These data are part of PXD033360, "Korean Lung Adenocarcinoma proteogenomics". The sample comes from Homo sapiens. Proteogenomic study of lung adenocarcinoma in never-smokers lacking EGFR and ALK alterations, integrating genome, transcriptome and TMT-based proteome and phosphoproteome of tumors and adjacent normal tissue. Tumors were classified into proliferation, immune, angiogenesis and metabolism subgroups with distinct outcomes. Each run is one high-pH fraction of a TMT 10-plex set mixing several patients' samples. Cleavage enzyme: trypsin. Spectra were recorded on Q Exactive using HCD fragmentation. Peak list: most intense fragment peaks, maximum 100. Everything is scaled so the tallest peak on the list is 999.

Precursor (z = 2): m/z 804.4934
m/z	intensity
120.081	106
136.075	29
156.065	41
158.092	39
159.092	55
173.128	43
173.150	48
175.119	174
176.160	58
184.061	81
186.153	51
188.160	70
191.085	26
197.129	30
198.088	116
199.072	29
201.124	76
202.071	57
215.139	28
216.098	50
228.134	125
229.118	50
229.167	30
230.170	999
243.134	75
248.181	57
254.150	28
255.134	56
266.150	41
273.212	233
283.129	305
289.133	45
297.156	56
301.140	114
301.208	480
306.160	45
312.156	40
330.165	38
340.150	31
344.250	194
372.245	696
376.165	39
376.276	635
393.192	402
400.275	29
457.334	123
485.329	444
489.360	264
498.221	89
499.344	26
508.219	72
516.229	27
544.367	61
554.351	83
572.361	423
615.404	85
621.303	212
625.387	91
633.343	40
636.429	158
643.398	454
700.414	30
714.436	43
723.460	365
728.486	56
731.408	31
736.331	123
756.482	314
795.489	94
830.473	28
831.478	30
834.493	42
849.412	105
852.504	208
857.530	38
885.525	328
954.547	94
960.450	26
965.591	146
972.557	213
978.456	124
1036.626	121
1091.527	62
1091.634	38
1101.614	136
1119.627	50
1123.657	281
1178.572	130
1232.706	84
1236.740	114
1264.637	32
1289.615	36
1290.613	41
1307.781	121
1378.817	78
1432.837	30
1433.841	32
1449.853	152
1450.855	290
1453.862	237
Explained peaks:
376.276	y1+
489.360	y2+
636.429	y3+
723.460	y4+
852.504	y5+
965.591	y6+
1036.626	y7+
1123.657	y8+
1236.740	y9+
1307.781	y10+
301.208	b1+
372.245	b2+
485.329	b3+
572.361	b4+
643.398	b5+
756.482	b6+
885.525	b7+
972.557	b8+
1119.627	b9+
1232.706	b10+
834.493	y5-H2O+
554.351	b4-H2O+
625.387	b5-H2O+
954.547	b8-H2O+
1101.614	b9-H2O+
273.212	a1+
344.250	a2+
457.334	a3+
544.367	a4+
615.404	a5+
728.486	a6+
857.530	a7+
1091.634	a9+
795.489	precursor-H2O++
173.128	internal-LS-CO
201.124	internal-LS
215.139	internal-LE-CO
243.134	internal-LE
312.156	internal-LES-H2O
330.165	internal-LES
120.081	imm F
230.170	tag ion
Match: (tmt)-AALSALESFLK(tmt), probability 0.99
Mods: a TMT 6/10/11-plex tag on the N-terminus and a TMT 6/10/11-plex tag on K11
Elemental formula: C69[13C]8H128N14[15N]2O20
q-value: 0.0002
From protein: DNA-dependent protein kinase catalytic subunit (PRKDC, P78527)
Location: 311-321
Protein's organism: Homo sapiens
Order taken from the database: none